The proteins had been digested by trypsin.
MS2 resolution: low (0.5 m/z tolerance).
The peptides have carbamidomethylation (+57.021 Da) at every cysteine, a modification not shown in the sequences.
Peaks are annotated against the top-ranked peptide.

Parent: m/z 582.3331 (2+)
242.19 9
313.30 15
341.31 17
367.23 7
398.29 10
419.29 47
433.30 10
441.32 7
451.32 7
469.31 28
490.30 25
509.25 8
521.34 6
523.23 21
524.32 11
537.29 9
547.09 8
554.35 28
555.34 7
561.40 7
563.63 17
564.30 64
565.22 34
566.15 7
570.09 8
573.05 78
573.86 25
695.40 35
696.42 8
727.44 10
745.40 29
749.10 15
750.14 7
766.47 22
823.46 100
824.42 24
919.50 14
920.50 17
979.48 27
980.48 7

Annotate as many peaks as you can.
242.19 is b3; 313.30 is a4; 341.31 is b4; 398.29 is b5; 419.29 is y3; 441.32 is a6; 451.32 is b6-H2O; 469.31 is b6; 490.30 is y9^2+; 547.09 is y10^2+; 564.30 is y4-H2O; 573.05 is prec-H2O^2+; 695.40 is y5; 696.42 is y5 isotope; 727.44 is b8-H2O; 745.40 is b8; 766.47 is y6; 823.46 is y7; 824.42 is y7 isotope; 979.48 is y9; 980.48 is y9 isotope

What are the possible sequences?
1) AIGVGALYPFR (0.99)

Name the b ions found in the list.
b3, b4, b5, b6 and b8.

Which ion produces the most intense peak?
Ion y7 is the peak at m/z 823.46: the last 7 residues (GALYPFR), charge 1+.

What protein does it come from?
Laccase-2 (CGI_10014276, K1Q1L0), residues 302 to 312; it is shared, with other genes numbering 5.